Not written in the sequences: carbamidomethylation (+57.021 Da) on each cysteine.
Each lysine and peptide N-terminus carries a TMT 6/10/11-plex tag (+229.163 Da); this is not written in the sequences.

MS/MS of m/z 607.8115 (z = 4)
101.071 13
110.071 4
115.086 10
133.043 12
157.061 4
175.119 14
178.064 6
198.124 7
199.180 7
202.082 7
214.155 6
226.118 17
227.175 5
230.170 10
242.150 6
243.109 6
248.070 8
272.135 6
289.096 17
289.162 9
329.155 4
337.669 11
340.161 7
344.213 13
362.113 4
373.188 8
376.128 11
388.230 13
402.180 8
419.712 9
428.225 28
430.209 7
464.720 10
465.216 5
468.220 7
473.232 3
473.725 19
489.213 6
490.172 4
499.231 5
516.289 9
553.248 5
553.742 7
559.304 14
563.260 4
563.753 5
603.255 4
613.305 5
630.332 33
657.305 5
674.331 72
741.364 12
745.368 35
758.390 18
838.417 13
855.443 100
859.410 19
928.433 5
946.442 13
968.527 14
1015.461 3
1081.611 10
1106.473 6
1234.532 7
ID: NTNDANSCQIIIPQNQVNR
How sure: very high, 99%
Modified residues: only the fixed ones | Elemental formula: C96[13C]4H167N32[15N]O35S | Share of listed intensity explained: 84% | Order not fixed by the main ion series: T2-N3
Fragment annotation: [(101.071, "Q immonium"), (133.043, "C(cam) immonium"), (175.119, "y1"), (198.124, "PQ-CO internal"), (199.180, "II-CO internal"), (202.082, "NS internal"), (214.155, "QI-CO internal"), (226.118, "PQ internal"), (227.175, "II internal"), (230.170, "whole tag"), (242.150, "QI internal"), (243.109, "QN internal"), (248.070, "SC internal"), (272.135, "y2-NH3"), (289.096, "CQ internal"), (289.162, "y2"), (340.161, "PQN internal"), (344.213, "b1"), (362.113, "NSC internal"), (376.128, "SCQ internal"), (388.230, "y3"), (402.180, "CQI internal"), (419.712, "y7-NH3++"), (428.225, "y7++"), (468.220, "PQNQ internal"), (489.213, "SCQI internal"), (490.172, "NSCQ internal"), (516.289, "y4"), (559.304, "b3"), (613.305, "y5-NH3"), (630.332, "y5"), (657.305, "b4-NH3"), (674.331, "b4"), (741.364, "y6-NH3"), (745.368, "b5"), (758.390, "y6"), (838.417, "y7-NH3"), (855.443, "y7"), (859.410, "b6"), (928.433, "b7-H2O"), (946.442, "b7"), (968.527, "y8"), (1081.611, "y9"), (1106.473, "b8"), (1234.532, "b9")]

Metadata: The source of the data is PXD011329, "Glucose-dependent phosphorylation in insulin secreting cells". Sample from Rattus norvegicus. The study asks how glucose stimulation changes protein phosphorylation and kinase activity over time in insulin-secreting rat beta-cells. INS-1E cells were exposed to high glucose (16.7 mM) or kept at low glucose (2.5 mM) for 5, 30 and 60 min. Samples were TMT10plex-multiplexed, so each run holds several conditions, and both phospho-enriched and non-enriched fractions were analysed. Experimental condition: strain: INS-1E; material: cell lysate; medium: Krebs-Ringer bicarbonate HEPES buffer; extract: TiO2 phosphopeptide-enriched; multiplexed conditions: high glucose 16.7 mM and low glucose 2.5 mM at 5, 30 and 60 min. Cleavage enzyme: trypsin. MS used: LTQ Orbitrap Elite.